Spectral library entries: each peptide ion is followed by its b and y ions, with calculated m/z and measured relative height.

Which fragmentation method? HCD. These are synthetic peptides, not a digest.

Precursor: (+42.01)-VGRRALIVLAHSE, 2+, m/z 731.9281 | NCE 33
[
> 235.092 (8) y2
> 355.209 (13) b3
> 372.151 (84) y3
> 404.761 (9) b7²⁺
> 443.188 (23) y4
> 454.295 (29) b8²⁺
> 510.837 (55) b9²⁺
> 546.356 (66) b10²⁺
> 556.273 (19) y5
> 614.885 (100) b11²⁺
> 655.341 (11) y6
> 658.401 (39) b12²⁺
> 661.389 (11) y12²⁺
> 907.584 (12) b8
> 1020.668 (19) b9
> 1091.705 (41) b10
]

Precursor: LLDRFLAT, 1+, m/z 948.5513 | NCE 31
[
> 227.175 (14) b2
> 342.202 (6) b3
> 498.303 (57) b4
> 607.356 (100) y5
> 645.372 (14) b5
> 722.383 (10) y6
> 758.456 (17) b6
> 829.493 (57) b7
> 835.467 (4) y7
]

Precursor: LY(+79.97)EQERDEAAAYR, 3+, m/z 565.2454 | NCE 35
[
> 175.119 (17) y1
> 338.182 (5) y2
> 357.121 (19) b2
> 409.219 (9) y3
> 476.236 (13) y8²⁺
> 480.257 (12) y4
> 486.164 (4) b3
> 507.700 (2) b7²⁺
> 540.757 (11) y9²⁺
> 551.294 (14) y5
> 572.221 (3) b8²⁺
> 604.786 (28) y10²⁺
> 607.740 (3) b9²⁺
> 669.308 (81) y11²⁺
> 680.336 (10) y6
> 790.823 (100) y12²⁺
> 795.363 (8) y7
]

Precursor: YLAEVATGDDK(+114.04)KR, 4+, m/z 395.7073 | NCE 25
[
> 175.119 (5) y1
> 273.180 (7) y3²⁺
> 277.155 (13) b2
> 303.214 (2) y2
> 311.830 (4) y7³⁺
> 330.693 (6) y4²⁺
> 335.509 (1) y8³⁺
> 348.192 (12) b3
> 388.206 (7) y5²⁺
> 416.717 (39) y6²⁺
> 467.241 (100) y7²⁺
> 477.234 (19) b4
> 502.760 (37) y8²⁺
> 545.352 (4) y3
> 552.294 (4) y9²⁺
> 576.303 (9) b5
> 616.815 (1) y10²⁺
> 647.340 (1) b6
> 652.334 (1) y11²⁺
> 660.379 (5) y4
> 775.406 (3) y5
> 832.427 (7) y6
> 933.475 (1) y7
]

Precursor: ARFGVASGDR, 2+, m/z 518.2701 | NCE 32
[
> 175.119 (100) y1
> 505.237 (40) y5
> 661.326 (40) y7
> 808.395 (80) y8
> 861.421 (80) b9
]

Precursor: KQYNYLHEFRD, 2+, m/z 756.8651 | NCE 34
[
> 134.045 (2) y1
> 257.161 (26) b2
> 290.146 (14) y2
> 352.162 (9) y5²⁺
> 408.704 (3) y6²⁺
> 420.224 (17) b3
> 437.214 (81) y3
> 474.240 (2) b7²⁺
> 490.235 (5) y7²⁺
> 534.267 (3) b4
> 538.762 (3) b8²⁺
> 547.257 (5) y8²⁺
> 566.257 (41) y4
> 628.788 (12) y9²⁺
> 690.346 (7) b10²⁺
> 692.818 (10) y10²⁺
> 697.330 (7) b5
> 703.316 (100) y5
> 810.414 (5) b6
> 816.400 (62) y6
> 947.473 (5) b7
> 979.463 (43) y7
> 1093.506 (53) y8
> 1256.569 (91) y9
> 1384.628 (22) y10
]

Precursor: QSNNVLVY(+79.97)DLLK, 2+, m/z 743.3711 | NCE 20
[
> 147.113 (7) y1
> 216.098 (3) b2
> 260.197 (2) y2
> 488.308 (2) y4
> 543.252 (15) b5
> 635.826 (3) y10²⁺
> 656.336 (3) b6
> 731.338 (45) y5
> 755.405 (6) b7
> 830.406 (45) y6
> 943.490 (100) y7
> 1042.558 (10) y8
> 1156.601 (3) y9
> 1270.644 (3) y10
> 1339.629 (3) b11
]

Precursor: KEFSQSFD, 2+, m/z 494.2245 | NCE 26
[
> 134.045 (51) y1
> 258.145 (4) b2
> 281.113 (43) y2
> 310.656 (4) b5²⁺
> 354.172 (9) b6²⁺
> 368.145 (11) y3
> 405.213 (25) b3
> 492.245 (10) b4
> 620.304 (33) b5
> 707.336 (100) b6
> 854.404 (37) b7
]

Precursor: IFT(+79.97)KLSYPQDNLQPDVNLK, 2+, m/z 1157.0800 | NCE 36
[
> 147.113 (5) y1
> 260.197 (9) y2
> 374.240 (26) y3
> 473.308 (24) y4
> 683.353 (6) b5
> 685.388 (100) y6
> 813.446 (8) y7
> 1040.573 (12) y9
> 1380.712 (50) y12
> 1543.775 (7) y13
> 1630.807 (9) y14
]